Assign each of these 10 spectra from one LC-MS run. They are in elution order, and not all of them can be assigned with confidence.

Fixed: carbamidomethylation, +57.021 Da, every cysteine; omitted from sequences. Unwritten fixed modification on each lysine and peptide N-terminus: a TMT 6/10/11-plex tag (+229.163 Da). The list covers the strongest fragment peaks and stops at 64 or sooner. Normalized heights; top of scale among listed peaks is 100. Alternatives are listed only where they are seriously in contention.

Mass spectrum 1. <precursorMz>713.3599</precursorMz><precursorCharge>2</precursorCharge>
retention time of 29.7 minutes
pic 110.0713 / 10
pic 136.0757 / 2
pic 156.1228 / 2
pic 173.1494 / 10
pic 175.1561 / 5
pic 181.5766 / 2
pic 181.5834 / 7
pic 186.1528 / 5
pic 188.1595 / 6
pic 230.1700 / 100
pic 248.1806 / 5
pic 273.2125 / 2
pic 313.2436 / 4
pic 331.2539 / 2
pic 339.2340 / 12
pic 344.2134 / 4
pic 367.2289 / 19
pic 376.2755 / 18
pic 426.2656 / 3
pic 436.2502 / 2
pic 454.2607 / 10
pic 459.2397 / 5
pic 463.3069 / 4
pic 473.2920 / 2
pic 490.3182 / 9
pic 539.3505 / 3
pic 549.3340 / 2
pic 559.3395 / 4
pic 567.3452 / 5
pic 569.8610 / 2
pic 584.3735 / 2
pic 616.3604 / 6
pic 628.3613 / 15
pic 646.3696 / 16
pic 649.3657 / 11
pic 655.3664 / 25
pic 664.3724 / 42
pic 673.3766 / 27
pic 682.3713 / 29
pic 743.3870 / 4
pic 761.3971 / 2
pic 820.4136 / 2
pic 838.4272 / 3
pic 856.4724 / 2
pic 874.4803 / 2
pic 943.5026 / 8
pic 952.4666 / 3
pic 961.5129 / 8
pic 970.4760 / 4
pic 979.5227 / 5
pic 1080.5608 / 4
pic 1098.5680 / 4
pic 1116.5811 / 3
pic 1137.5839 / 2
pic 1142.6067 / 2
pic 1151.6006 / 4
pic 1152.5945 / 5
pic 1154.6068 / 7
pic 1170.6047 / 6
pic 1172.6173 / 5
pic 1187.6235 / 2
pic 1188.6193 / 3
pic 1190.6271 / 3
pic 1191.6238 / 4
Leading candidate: HSLDSS(+79.97)NK (0.85) / HSLDS(+79.97)SNK (0.10)
Calculated monoisotopic mass: 1424.7067 Da
Cleavages seen: 6 of 7
Protein match: Zinc finger protein, putative (PF3D7_1317400, A0A5K1K928)
Assigned peaks (first sequence): 376.28 is y1, 490.32 is y2, 367.23 is b1, 454.26 is b2, 567.35 is b3, 682.37 is b4, 473.29 is y2-NH3, 559.34 is y3-H3PO4, 646.37 is y4-H3PO4, 761.40 is y5-H3PO4, 874.48 is y6-H3PO4, 961.51 is y7-H3PO4, 436.25 is b2-H2O, 549.33 is b3-H2O, 838.43 is b6-H3PO4, 952.47 is b7-H3PO4, 339.23 is a1, 426.27 is a2, 539.35 is a3, 664.37 is parent-H3PO4++, 110.07 is imm(H), 230.17 is cleaved tag

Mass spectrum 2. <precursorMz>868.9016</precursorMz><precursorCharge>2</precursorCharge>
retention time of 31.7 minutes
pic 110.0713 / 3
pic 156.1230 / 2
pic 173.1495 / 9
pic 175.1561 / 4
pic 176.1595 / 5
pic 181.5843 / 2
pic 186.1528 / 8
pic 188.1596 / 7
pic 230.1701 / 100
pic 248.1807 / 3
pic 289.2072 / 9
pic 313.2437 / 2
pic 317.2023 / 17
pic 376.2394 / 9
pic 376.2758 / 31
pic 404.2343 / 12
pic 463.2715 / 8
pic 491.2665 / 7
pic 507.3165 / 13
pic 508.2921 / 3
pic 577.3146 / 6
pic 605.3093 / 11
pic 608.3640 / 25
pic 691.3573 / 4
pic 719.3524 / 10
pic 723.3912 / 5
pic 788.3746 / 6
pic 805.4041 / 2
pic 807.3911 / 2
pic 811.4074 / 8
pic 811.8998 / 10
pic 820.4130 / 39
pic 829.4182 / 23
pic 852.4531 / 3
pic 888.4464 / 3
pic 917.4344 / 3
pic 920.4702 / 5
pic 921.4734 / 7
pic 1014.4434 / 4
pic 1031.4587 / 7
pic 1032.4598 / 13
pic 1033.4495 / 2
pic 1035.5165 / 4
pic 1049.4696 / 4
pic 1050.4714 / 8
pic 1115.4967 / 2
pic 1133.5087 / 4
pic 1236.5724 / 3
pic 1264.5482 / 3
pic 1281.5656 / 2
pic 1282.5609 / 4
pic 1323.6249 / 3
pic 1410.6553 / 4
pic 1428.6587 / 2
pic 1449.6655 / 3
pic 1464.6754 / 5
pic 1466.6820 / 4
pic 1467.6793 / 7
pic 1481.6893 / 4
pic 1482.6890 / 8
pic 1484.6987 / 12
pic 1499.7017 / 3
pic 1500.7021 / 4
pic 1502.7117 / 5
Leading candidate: SSSNNS(+79.97)QDTMK (0.99)
Calculated monoisotopic mass: 1735.7854 Da
Cleavages seen: 9 of 10
Protein match: ENTH domain-containing protein (PF3D7_1459600, Q8IKN5)
Assigned peaks: 376.28 is y1, 507.32 is y2, 608.36 is y3, 723.39 is y4, 317.20 is b1, 404.23 is b2, 491.27 is b3, 605.31 is b4, 719.35 is b5, 920.47 is y6-H3PO4, 788.37 is b6-H3PO4, 1031.46 is b8-H3PO4, 289.21 is a1, 376.24 is a2, 463.27 is a3, 577.31 is a4, 691.36 is a5, 230.17 is cleaved tag

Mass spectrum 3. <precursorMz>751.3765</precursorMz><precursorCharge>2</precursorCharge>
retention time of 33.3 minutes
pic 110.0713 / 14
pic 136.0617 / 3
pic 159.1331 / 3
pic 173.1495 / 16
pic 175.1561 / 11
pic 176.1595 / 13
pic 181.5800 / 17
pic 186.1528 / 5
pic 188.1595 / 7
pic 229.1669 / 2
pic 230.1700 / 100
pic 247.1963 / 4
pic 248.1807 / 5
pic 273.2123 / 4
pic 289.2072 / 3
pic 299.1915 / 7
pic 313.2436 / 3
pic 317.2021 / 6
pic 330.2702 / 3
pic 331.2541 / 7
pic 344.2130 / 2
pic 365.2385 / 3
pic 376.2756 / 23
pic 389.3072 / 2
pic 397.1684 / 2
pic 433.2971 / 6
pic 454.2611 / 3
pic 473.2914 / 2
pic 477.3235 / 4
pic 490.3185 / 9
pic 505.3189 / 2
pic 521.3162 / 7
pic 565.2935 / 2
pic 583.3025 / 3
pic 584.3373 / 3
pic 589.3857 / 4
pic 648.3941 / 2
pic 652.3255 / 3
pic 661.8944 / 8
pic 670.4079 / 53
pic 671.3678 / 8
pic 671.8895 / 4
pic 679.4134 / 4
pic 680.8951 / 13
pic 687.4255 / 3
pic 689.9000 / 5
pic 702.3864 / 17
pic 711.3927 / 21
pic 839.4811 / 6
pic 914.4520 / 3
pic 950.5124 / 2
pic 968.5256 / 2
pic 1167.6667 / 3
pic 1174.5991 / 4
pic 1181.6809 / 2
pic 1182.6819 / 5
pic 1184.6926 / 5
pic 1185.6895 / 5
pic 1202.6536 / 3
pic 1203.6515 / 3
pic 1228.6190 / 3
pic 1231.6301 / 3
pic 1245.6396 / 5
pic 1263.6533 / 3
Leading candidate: S(+79.97)HESYVNK (0.80) / SHES(+79.97)YVNK (0.20)
Protein match: Sodium/hydrogen exchanger (PF3D7_1303500, Q8IET0)
Assigned peaks (first sequence): 376.28 is y1, 490.32 is y2, 589.39 is y3, 839.48 is y5, 968.53 is y6, 397.17 is b1, 473.29 is y2-NH3, 950.51 is y6-H2O, 565.29 is b3-H3PO4, 652.33 is b4-H3PO4, 914.45 is b6-H3PO4, 702.39 is parent-H3PO4++, 110.07 is imm(H), 230.17 is cleaved tag

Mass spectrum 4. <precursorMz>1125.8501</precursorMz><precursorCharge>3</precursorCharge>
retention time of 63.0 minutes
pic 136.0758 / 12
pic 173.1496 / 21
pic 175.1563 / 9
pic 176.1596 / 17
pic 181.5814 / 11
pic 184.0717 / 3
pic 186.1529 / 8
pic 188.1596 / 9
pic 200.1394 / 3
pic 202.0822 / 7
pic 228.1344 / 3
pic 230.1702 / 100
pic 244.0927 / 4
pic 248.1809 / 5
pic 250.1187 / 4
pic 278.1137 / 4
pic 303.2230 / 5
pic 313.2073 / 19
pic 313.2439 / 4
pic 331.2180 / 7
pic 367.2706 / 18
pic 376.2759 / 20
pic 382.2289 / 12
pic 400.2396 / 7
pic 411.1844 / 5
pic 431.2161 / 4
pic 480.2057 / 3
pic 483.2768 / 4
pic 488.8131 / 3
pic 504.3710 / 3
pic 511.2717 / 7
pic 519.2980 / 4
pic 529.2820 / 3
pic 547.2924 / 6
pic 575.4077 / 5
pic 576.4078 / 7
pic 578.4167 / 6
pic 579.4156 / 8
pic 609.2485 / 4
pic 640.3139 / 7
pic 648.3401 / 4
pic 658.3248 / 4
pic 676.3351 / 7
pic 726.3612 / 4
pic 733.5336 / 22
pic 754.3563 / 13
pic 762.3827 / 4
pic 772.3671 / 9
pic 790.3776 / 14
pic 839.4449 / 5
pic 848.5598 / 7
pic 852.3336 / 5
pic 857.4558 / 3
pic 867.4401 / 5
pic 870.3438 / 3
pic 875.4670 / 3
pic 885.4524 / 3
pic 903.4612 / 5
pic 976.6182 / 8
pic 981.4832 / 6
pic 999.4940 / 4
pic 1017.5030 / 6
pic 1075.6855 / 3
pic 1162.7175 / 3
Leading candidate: TSEENINYNS(+79.97)NNS(+79.97)NENSVQDKK (0.30) / TSEENINY(+79.97)NSNNS(+79.97)NENSVQDKK (0.20) / TSEENINY(+79.97)NS(+79.97)NNSNENSVQDKK (0.20) / T(+79.97)SEENINY(+79.97)NSNNSNENSVQDKK (0.05)
Assigned peaks (first sequence): 376.28 is y1, 733.53 is y2, 367.27 is y2++, 848.56 is y3, 976.62 is y4, 488.81 is y4++, 1075.69 is y5, 1162.72 is y6, 331.22 is b1, 547.29 is b3, 676.34 is b4, 790.38 is b5, 903.46 is b6, 1017.50 is b7, 400.24 is b2-H2O, 529.28 is b3-H2O, 658.32 is b4-H2O, 772.37 is b5-H2O, 885.45 is b6-H2O, 999.49 is b7-H2O, 303.22 is a1, 519.30 is a3, 648.34 is a4, 762.38 is a5, 875.47 is a6, 136.08 is imm(Y), 230.17 is cleaved tag

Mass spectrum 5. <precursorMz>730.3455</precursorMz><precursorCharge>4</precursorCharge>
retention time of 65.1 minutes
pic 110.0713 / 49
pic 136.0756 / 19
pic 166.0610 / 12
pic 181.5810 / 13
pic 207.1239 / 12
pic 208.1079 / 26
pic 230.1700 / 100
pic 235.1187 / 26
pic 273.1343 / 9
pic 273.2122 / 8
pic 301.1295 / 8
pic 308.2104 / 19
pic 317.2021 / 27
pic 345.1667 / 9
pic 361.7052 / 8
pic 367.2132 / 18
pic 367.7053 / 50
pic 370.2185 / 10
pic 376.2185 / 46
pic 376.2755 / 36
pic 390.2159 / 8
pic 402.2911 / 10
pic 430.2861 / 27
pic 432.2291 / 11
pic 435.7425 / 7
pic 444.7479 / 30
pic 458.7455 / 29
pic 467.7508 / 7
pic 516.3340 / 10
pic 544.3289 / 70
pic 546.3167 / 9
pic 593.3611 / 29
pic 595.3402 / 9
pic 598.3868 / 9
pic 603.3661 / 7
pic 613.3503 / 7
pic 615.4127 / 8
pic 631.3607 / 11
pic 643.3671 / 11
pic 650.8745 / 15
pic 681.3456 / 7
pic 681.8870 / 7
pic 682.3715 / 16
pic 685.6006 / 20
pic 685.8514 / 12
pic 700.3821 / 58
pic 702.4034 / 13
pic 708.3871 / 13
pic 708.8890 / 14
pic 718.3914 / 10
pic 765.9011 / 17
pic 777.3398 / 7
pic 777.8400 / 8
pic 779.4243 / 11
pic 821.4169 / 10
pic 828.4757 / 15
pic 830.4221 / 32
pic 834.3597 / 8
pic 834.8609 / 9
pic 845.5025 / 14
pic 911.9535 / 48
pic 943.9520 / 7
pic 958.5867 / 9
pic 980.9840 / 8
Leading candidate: SINSS(+79.97)PHYEDDDNLITEM(+15.99)RK (0.85)
Calculated monoisotopic mass: 2917.3571 Da
Cleavages seen: 6 of 19
Protein match: Chorein N-terminal domain-containing protein (PF3D7_0522400, C0H4F8)
Assigned peaks: 376.28 is y1, 943.95 is y13++, 317.20 is b1, 430.29 is b2, 544.33 is b3, 631.36 is b4, 615.41 is y3-CH4SO, 845.50 is y5-CH4SO, 958.59 is y6-CH4SO, 911.95 is y13-CH4SO++, 613.35 is b4-H2O, 700.38 is b5-H3PO4, 467.75 is b7-H3PO4++, 402.29 is a2, 516.33 is a3, 603.37 is a4, 110.07 is imm(H), 136.08 is imm(Y), 230.17 is cleaved tag

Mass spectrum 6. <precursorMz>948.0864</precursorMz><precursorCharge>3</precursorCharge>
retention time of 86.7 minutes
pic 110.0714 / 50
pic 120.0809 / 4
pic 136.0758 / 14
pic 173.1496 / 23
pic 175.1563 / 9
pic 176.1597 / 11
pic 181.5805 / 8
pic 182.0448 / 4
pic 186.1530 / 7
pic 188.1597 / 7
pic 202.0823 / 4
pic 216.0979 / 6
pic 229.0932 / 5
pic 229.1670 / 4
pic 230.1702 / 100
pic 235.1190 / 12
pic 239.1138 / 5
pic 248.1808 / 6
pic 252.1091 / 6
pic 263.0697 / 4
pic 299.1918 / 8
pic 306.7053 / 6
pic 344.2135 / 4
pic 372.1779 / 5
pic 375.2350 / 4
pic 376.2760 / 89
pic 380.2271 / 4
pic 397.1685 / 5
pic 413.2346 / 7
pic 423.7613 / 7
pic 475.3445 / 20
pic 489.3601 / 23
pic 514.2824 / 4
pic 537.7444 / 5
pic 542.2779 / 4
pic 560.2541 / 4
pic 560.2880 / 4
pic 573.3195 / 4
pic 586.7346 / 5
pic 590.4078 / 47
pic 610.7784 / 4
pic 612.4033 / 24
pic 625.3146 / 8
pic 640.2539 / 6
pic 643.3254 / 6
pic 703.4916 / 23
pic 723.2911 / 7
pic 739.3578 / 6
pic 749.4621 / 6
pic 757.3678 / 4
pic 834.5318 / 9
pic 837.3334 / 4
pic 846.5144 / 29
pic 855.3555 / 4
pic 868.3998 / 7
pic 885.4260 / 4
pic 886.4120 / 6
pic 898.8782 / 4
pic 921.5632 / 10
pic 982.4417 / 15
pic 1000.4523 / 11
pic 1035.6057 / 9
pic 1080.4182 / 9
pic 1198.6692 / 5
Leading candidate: S(+79.97)NETNENHT(+79.97)NNYNSMITIK (0.95) / S(+79.97)NETNENHTNNY(+79.97)NSMITIK (0.05)
Calculated monoisotopic mass: 2841.2447 Da
Cleavages seen: 10 of 18
Protein match: Uncharacterized protein (PF3D7_1013200, Q8IJR3)
Assigned peaks (first sequence): 376.28 is y1, 489.36 is y2, 590.41 is y3, 703.49 is y4, 834.53 is y5, 921.56 is y6, 1035.61 is y7, 1198.67 is y8, 397.17 is b1, 640.25 is b3, 413.23 is b2-H3PO4, 542.28 is b3-H3PO4, 643.33 is b4-H3PO4, 723.29 is b4-H2O, 757.37 is b5-H3PO4, 837.33 is b5-H2O, 886.41 is b6-H3PO4, 1000.45 is b7-H3PO4, 1080.42 is b7-H2O, 202.08 is int(NS), 216.10 is int(TN), 229.09 is int(NN), 252.11 is int(NH), 110.07 is imm(H), 136.08 is imm(Y), 230.17 is cleaved tag

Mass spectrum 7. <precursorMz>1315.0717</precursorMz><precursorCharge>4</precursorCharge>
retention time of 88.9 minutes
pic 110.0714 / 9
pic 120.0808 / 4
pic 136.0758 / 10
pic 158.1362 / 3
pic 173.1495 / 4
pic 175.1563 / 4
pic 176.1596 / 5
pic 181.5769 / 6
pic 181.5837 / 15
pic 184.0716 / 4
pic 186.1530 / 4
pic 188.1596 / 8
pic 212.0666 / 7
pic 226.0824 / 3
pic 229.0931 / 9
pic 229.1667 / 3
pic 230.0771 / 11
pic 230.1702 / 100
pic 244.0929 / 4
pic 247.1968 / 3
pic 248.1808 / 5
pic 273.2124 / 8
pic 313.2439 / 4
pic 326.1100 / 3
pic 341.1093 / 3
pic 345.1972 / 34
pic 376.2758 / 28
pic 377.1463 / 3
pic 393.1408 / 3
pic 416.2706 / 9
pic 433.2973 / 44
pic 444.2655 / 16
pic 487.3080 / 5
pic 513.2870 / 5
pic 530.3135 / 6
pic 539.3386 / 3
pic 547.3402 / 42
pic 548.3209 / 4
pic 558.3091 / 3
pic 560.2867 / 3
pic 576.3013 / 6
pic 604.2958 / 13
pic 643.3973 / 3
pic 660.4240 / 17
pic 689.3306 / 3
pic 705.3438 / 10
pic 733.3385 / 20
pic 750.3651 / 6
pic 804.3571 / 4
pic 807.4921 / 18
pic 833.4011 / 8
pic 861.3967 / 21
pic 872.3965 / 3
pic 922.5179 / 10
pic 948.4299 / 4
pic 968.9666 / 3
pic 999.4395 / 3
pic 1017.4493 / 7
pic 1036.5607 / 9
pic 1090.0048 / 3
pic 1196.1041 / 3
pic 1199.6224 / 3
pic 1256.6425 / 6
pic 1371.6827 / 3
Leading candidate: DVCEQSS(+79.97)M(+15.99)HEKEENELNDNNVNDENNNMNGYNDFINGK (0.55) / DVCEQSS(+79.97)MHEKEENELNDNNVNDENNNM(+15.99)NGYNDFINGK (0.30)
Protein match: Kelch domain-containing protein (PF3D7_1210600, Q8I5U3)
Assigned peaks (first sequence): 376.28 is y1, 433.30 is y2, 547.34 is y3, 660.42 is y4, 807.49 is y5, 922.52 is y6, 1036.56 is y7, 1199.62 is y8, 1256.64 is y9, 345.20 is b1, 444.27 is b2, 604.30 is b3, 733.34 is b4, 861.40 is b5, 948.43 is b6, 530.31 is y3-NH3, 643.40 is y4-NH3, 1017.45 is b7-H3PO4, 416.27 is a2, 576.30 is a3, 705.34 is a4, 833.40 is a5, 226.08 is int(EN-H2O), 229.09 is int(NN), 230.08 is int(ND), 244.09 is int(EN), 377.15 is int(NDF), 393.14 is int(YND), 487.31 is int(EK), 110.07 is imm(H), 120.08 is imm(F), 136.08 is imm(Y), 230.17 is cleaved tag

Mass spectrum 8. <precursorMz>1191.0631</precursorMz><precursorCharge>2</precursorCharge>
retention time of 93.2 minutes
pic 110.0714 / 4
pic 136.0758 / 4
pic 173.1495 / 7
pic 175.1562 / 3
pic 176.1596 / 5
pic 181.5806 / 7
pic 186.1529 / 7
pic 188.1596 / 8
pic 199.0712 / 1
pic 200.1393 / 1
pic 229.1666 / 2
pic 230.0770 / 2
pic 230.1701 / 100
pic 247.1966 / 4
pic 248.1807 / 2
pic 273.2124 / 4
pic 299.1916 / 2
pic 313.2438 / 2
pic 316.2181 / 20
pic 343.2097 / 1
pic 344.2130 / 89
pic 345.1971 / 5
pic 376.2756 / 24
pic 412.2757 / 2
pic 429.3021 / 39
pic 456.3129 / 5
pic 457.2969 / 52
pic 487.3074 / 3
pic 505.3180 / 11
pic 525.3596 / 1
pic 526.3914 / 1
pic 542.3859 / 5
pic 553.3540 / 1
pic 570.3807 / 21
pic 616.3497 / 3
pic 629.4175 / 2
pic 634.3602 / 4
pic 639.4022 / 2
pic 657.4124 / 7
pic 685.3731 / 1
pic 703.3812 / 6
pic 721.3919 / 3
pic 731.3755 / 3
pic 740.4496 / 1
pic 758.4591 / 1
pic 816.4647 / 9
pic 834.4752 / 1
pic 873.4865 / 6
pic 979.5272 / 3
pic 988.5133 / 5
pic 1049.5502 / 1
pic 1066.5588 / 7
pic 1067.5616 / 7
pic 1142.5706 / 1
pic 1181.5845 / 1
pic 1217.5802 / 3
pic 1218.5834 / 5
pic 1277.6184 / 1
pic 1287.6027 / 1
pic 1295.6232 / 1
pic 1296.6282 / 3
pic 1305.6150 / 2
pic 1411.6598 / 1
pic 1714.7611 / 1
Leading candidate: NIISTDDNDS(+79.97)YLSEEK (0.65) / NIISTDDNDSYLS(+79.97)EEK (0.30)
Protein match: SAP domain-containing protein, putative (PF3D7_0912500, C0H535)
Assigned peaks (first sequence): 376.28 is y1, 505.32 is y2, 634.36 is y3, 721.39 is y4, 834.48 is y5, 344.21 is b1, 457.30 is b2, 570.38 is b3, 657.41 is b4, 758.46 is b5, 873.49 is b6, 988.51 is b7, 1217.58 is b9, 487.31 is y2-H2O, 616.35 is y3-H2O, 703.38 is y4-H2O, 816.46 is y5-H2O, 979.53 is y6-H2O, 1066.56 is y7-H3PO4, 1181.58 is y8-H3PO4, 1295.62 is y9-H3PO4, 553.35 is b3-NH3, 639.40 is b4-H2O, 740.45 is b5-H2O, 316.22 is a1, 429.30 is a2, 542.39 is a3, 629.42 is a4, 230.08 is int(DN), 136.08 is imm(Y), 230.17 is cleaved tag, 1067.56 is y7-H3PO4 M+1, 1218.58 is b9 M+1

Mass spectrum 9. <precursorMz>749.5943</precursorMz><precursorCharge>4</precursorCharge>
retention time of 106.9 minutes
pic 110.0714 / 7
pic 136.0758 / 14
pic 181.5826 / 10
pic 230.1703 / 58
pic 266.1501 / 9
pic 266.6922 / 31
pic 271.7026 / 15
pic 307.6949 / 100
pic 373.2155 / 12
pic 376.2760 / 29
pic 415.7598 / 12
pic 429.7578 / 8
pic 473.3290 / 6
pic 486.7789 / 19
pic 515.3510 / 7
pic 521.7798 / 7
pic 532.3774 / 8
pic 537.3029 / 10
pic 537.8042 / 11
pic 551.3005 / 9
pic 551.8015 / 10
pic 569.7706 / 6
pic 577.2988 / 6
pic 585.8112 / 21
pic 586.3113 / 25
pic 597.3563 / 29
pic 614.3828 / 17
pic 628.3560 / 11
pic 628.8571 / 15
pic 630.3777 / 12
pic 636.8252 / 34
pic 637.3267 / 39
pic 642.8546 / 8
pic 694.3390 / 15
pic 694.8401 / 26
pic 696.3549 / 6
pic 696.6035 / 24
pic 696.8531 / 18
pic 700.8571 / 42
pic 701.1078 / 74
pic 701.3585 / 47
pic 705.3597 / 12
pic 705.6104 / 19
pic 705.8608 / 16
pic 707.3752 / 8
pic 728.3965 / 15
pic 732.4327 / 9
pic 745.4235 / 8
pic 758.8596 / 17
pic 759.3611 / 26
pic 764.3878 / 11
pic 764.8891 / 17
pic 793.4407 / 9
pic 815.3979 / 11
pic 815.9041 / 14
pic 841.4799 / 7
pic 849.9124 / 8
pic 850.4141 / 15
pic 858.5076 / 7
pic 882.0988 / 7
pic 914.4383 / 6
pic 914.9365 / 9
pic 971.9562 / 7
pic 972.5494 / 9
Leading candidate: RLDMLNES(+79.97)LEDTES(+79.97)YYDRK (0.90) / RLDMLNES(+79.97)LEDT(+79.97)ESYYDRK (0.05)
Calculated monoisotopic mass: 2994.3489 Da
Cleavages seen: 7 of 18
Protein match: Regulator of nonsense transcripts 1, putative (PF3D7_1005500, A0A143ZY29)
Assigned peaks (first sequence): 376.28 is y1, 532.38 is y2, 266.69 is y2++, 614.38 is b3, 307.69 is b3++, 745.42 is b4, 373.22 is b4++, 858.51 is b5, 429.76 is b5++, 972.55 is b6, 486.78 is b6++, 551.30 is b7++, 515.35 is y2-NH3, 630.38 is y3-NH3, 793.44 is y4-NH3, 521.78 is y6-H3PO4++, 636.83 is y8-H3PO4++, 694.34 is y9-H3PO4++, 758.86 is y10-H3PO4++, 815.40 is y11-H3PO4++, 597.36 is b3-NH3, 728.40 is b4-NH3, 841.48 is b5-NH3, 585.81 is b8-H3PO4++, 764.39 is b11-H3PO4++, 136.08 is imm(Y), 230.17 is cleaved tag, 551.80 is b7++ M+1, 586.31 is b8-H3PO4++ M+1, 637.33 is y8-H3PO4++ M+1, 694.84 is y9-H3PO4++ M+1, 759.36 is y10-H3PO4++ M+1, 764.89 is b11-H3PO4++ M+1, 815.90 is y11-H3PO4++ M+1

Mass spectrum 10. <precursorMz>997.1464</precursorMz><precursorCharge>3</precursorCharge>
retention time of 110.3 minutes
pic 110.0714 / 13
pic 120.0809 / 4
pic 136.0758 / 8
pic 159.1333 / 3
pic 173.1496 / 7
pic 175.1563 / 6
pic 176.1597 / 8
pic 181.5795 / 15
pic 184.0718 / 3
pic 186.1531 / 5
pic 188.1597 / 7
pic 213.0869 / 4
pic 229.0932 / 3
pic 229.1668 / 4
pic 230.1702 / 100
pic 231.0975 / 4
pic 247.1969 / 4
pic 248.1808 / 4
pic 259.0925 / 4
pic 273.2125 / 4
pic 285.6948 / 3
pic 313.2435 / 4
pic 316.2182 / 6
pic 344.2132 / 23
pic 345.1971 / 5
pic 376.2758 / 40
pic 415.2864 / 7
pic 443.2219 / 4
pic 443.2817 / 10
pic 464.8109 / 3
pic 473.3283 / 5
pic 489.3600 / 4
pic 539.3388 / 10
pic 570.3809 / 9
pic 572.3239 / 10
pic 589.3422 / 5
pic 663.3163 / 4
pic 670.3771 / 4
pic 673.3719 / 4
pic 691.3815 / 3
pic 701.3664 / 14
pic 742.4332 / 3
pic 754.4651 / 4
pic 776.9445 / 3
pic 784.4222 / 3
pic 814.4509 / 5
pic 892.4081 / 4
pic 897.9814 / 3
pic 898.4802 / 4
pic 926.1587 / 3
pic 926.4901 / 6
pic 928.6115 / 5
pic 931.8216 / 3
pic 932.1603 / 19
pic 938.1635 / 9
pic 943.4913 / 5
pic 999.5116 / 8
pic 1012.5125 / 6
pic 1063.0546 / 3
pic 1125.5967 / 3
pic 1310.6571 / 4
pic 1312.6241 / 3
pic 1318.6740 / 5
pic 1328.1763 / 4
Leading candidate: NVEELES(+79.97)LKS(+79.97)AGDTNNMYK (0.95)
Calculated monoisotopic mass: 2988.4161 Da
Cleavages seen: 11 of 18
Protein match: V-type proton ATPase subunit a, putative (PF3D7_0806800, Q8IAQ8)
Assigned peaks: 376.28 is y1, 539.34 is y2, 670.38 is y3, 784.42 is y4, 999.51 is y6, 344.21 is b1, 443.28 is b2, 572.32 is b3, 701.37 is b4, 814.45 is b5, 943.49 is b6, 1012.51 is b7-H3PO4, 1125.60 is b8-H3PO4, 316.22 is a1, 415.29 is a2, 673.37 is a4, 136.08 is imm(Y), 230.17 is cleaved tag

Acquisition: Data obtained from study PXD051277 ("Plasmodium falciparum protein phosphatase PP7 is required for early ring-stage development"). The sample analysed here came from Plasmodium falciparum 3D7. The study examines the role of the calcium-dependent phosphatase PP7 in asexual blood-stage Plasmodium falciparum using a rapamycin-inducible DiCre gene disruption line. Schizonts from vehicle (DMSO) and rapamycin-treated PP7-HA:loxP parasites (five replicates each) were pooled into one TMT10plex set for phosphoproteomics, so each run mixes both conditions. The sample: strain: 3D7 DiCre PP7-HA:loxP; material: schizonts (saponin-lysed parasite pellet); medium: RPMI 1640 with Albumax II in human erythrocytes; extract: SMOAC phosphopeptide enrichment, basic reversed-phase fractionation; tmt channels: vehicle (DMSO) vs rapamycin-induced PP7 disruption, 5 each; fraction: fraction 4. The peptides result from digestion with trypsin. Fragment spectra were generated by HCD and measured on Orbitrap Eclipse.